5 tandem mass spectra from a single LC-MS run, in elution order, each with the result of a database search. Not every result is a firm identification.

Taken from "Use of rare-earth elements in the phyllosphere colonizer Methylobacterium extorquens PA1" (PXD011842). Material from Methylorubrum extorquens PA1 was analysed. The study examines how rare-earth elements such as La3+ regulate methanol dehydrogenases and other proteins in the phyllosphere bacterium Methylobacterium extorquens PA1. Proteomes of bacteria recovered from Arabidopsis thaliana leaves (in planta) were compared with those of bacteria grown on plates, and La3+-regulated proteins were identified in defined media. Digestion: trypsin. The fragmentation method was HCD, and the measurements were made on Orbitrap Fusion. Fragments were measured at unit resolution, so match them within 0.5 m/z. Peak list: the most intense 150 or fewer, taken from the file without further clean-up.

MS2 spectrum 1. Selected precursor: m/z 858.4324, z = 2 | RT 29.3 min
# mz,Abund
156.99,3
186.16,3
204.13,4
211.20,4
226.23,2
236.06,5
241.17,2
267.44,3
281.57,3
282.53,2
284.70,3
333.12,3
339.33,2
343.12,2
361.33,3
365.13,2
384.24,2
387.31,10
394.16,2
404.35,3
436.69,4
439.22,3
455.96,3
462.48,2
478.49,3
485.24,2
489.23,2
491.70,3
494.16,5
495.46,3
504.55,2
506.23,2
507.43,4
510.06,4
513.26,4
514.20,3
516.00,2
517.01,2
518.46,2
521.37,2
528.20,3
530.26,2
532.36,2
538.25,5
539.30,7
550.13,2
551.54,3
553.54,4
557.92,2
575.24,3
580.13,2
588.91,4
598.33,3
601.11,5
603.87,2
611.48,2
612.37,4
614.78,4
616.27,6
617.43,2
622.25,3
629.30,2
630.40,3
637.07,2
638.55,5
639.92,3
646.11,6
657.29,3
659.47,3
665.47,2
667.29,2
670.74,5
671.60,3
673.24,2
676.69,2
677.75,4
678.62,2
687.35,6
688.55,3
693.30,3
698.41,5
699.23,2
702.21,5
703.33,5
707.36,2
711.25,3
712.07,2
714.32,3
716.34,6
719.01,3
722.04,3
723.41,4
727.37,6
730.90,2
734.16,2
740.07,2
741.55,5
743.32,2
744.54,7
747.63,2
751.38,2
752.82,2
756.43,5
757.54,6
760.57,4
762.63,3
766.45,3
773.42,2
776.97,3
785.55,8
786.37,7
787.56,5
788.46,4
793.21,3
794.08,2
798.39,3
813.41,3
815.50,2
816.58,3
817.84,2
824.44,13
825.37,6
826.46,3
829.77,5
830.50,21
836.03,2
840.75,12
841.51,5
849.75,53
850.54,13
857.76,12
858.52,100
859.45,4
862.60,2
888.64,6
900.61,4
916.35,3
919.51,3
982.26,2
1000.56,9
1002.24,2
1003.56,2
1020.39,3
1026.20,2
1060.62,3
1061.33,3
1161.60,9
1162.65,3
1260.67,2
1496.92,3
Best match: QGVGNVTGN[Deamidated]DKLQAEGK
Confidence: 70%
Could also be: QGVGN[Deamidated]VTGNDKLQAEGK (prob. 10%); QGVGNVTGNDKLQ[Deamidated]AEGK (prob. 10%)
Ion assignments (first sequence): 204.13 -> y2, 333.12 -> y3, 387.31 -> y4-17, 404.35 -> y4, 439.22 -> b5-17, 532.36 -> y5, 538.25 -> b6-17, 716.34 -> y14(2+), 756.43 -> y7-17, 773.42 -> y7, 785.55 -> b16(2+) or y16-18(2+), 849.75 -> prec-18(2+), 888.64 -> y8, 1003.56 -> y9, 1060.62 -> y10, 1161.60 -> y11, 1162.65 -> y11 13C, 1260.67 -> y12

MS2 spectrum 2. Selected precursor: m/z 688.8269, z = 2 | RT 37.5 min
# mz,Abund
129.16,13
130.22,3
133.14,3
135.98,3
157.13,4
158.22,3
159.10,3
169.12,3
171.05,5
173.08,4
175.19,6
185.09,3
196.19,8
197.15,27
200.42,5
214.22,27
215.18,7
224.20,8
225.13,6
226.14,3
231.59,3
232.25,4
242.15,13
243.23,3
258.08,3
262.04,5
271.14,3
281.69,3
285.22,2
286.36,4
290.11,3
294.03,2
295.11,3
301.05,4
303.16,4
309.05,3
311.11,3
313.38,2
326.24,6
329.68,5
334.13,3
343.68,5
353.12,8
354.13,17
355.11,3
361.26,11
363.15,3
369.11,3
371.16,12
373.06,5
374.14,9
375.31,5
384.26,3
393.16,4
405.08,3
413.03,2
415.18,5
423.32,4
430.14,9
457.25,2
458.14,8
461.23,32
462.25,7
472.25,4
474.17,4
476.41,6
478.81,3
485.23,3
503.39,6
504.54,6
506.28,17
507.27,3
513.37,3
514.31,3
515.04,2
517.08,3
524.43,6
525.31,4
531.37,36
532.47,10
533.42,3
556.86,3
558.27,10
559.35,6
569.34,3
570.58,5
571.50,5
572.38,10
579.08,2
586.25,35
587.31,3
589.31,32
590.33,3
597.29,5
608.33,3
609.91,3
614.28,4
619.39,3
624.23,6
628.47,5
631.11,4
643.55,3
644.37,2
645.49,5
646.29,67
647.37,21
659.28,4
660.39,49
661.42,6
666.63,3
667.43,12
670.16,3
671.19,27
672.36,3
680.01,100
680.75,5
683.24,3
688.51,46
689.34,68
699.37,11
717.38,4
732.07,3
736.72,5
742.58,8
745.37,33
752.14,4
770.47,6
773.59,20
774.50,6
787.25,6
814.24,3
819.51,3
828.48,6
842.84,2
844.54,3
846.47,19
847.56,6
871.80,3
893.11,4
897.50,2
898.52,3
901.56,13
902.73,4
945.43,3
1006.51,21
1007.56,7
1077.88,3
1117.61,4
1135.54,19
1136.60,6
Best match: QIEC[Carbamidomethyl]TVN[Deamidated]GIGER
Confidence: 98%
Ion assignments: 157.13 -> y1-18, 175.19 -> y1, 214.22 -> a2, 224.20 -> b2-18, 242.15 -> b2, 353.12 -> b3-18, 354.13 -> b3-17, 355.11 -> b3-17 13C, 361.26 -> y3, 371.16 -> b3, 457.25 -> y4-17, 531.37 -> y5, 532.47 -> y5 13C, 614.28 -> b5-18, 646.29 -> y6, 647.37 -> y6 13C, 680.01 -> prec-18(2+), 745.37 -> y7, 846.47 -> y8, 847.56 -> y8 13C, 1006.51 -> y9, 1007.56 -> y9 13C, 1135.54 -> y10, 1136.60 -> y10 13C

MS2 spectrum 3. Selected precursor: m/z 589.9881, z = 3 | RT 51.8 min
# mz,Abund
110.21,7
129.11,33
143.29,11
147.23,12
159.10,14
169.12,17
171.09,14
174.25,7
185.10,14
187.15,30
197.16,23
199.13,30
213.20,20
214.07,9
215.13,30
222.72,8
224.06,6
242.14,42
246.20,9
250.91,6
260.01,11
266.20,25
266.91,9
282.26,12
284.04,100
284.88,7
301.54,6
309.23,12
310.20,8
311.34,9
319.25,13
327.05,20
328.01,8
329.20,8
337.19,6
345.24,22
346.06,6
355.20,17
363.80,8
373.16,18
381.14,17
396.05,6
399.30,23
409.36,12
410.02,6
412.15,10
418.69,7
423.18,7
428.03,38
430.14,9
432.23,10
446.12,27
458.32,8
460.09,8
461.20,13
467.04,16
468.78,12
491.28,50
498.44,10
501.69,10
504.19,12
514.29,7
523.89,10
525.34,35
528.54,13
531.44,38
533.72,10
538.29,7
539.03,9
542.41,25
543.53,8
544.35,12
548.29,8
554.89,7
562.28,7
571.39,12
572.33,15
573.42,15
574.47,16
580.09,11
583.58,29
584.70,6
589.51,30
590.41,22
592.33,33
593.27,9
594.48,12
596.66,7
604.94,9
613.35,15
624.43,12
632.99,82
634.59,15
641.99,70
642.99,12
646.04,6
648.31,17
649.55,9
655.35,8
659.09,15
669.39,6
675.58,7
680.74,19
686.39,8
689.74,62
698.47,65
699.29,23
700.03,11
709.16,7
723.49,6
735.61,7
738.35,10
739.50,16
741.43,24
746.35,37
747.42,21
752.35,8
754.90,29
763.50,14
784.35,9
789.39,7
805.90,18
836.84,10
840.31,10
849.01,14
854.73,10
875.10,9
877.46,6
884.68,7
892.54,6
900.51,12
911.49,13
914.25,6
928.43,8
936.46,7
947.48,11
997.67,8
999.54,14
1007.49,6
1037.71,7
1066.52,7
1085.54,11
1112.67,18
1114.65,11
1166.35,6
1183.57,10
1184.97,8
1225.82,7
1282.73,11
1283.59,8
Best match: ASTLIVVDDIKVDN[Deamidated]HK
Confidence: 99%
Ion assignments: 110.21 -> imm(H), 129.11 -> y1-18, 147.23 -> y1, 159.10 -> b2, 242.14 -> b3-18, 260.01 -> b3, 266.20 -> y2-18, 284.04 -> y2, 355.20 -> b4-18, 373.16 -> b4, 399.30 -> y3, 428.03 -> y7(2+), 592.33 -> y10(2+), 613.35 -> y5, 632.99 -> y11-18(2+), 641.99 -> y11(2+), 698.47 -> y12(2+), 723.49 -> y6-18, 741.43 -> y6, 754.90 -> y13(2+), 849.01 -> y15(2+), 1183.57 -> y10, 1282.73 -> y11, 1283.59 -> y11 13C

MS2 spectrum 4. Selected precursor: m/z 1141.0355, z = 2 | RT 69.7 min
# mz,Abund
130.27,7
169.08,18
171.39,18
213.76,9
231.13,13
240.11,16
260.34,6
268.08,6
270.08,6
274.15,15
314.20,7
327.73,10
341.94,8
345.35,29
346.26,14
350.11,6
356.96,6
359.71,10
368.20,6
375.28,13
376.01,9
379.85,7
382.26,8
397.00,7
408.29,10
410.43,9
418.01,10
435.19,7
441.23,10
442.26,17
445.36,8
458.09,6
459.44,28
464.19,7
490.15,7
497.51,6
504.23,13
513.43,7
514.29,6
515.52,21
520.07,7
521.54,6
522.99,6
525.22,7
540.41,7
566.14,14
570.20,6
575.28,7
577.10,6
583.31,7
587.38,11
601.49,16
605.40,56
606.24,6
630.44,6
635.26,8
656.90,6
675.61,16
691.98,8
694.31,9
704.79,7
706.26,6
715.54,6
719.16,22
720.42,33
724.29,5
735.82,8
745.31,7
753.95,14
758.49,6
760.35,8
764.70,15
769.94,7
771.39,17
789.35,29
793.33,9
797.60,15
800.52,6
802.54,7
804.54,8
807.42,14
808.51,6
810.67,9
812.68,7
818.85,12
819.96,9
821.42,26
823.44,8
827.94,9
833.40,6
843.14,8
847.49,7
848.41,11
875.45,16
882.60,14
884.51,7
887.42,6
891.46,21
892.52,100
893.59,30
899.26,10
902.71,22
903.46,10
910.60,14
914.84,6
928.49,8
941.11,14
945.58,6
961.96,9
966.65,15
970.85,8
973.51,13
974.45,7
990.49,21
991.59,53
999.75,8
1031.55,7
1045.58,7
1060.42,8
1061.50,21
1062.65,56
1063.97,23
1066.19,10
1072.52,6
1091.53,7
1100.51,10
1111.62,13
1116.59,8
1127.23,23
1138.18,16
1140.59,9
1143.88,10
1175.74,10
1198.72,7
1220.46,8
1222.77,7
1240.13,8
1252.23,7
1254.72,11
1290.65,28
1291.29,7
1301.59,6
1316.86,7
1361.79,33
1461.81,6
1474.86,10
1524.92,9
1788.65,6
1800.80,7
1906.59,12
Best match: SGETEDSTIADLAVATN[Deamidated]C[Carbamidomethyl]GQIK
Confidence: 90%
Ion assignments: 130.27 -> y1-17, 260.34 -> y2, 274.15 -> b3, 375.28 -> b4, 445.36 -> y4, 504.23 -> b5, 587.38 -> y5-18, 605.40 -> y5, 606.24 -> y5 13C, 706.26 -> b7, 720.42 -> y6, 789.35 -> b8-18, 804.54 -> y7-17, 807.42 -> b8, 808.51 -> b8 13C, 821.42 -> y7, 875.45 -> y8-17, 892.52 -> y8, 893.59 -> y8 13C, 973.51 -> b10-18 or y9-18, 991.59 -> y9, 1045.58 -> y10-17, 1062.65 -> y10, 1175.74 -> y11, 1290.65 -> b13 or y12, 1361.79 -> y13, 1474.86 -> y14

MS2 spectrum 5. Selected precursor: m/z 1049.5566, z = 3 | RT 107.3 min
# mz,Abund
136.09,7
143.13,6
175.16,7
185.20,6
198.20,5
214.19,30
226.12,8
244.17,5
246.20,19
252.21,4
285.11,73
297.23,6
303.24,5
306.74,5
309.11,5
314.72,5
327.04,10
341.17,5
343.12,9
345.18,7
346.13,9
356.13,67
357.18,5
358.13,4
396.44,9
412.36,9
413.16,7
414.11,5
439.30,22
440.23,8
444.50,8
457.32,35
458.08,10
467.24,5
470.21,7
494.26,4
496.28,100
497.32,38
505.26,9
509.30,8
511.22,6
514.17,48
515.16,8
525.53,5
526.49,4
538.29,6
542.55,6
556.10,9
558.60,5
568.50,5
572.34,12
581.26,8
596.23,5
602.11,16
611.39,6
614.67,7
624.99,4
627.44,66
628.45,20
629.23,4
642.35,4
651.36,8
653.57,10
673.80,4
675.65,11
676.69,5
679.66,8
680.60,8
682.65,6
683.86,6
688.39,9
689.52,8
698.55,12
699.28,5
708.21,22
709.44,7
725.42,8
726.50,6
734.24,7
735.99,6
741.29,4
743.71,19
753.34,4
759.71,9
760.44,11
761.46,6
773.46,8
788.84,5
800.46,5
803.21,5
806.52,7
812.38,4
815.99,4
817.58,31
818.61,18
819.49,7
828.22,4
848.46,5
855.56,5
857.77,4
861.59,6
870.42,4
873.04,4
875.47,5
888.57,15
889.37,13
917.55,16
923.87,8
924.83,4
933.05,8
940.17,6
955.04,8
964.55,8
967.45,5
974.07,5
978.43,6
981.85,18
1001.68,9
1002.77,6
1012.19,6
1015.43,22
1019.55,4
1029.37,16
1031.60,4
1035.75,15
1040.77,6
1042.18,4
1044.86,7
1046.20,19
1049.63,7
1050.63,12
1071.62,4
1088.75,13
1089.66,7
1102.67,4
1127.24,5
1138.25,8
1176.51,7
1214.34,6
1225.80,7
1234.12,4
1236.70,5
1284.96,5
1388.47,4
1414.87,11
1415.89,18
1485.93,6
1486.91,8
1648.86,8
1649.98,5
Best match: [Carbamyl]-VAAATGLAPENVTFIYAPTQSLAGSTQVVAR
Confidence: 90%
Ion assignments: 136.09 -> imm(Y), 143.13 -> b1, 175.16 -> y1, 214.19 -> b2, 246.20 -> y2, 285.11 -> b3, 356.13 -> b4, 357.18 -> b4 13C, 439.30 -> b5-18, 440.23 -> b5-18 13C, 444.50 -> y4, 457.32 -> b5, 496.28 -> b6-18, 497.32 -> b6-18 13C, 514.17 -> b6, 515.16 -> b6 13C, 572.34 -> y5, 627.44 -> b7, 628.45 -> b7 13C, 698.55 -> b8, 708.21 -> y14(2+), 743.71 -> y15(2+), 760.44 -> y7, 761.46 -> y7 13C, 800.46 -> y8-17, 817.58 -> y8, 818.61 -> y8 13C, 888.57 -> y9, 955.04 -> y18(2+), 1001.68 -> y10, 1002.77 -> y10 13C, 1046.20 -> y20-18(2+), 1071.62 -> y11-17, 1088.75 -> y11, 1089.66 -> y11 13C, 1414.87 -> y14, 1485.93 -> y15, 1648.86 -> y16, 1649.98 -> y16 13C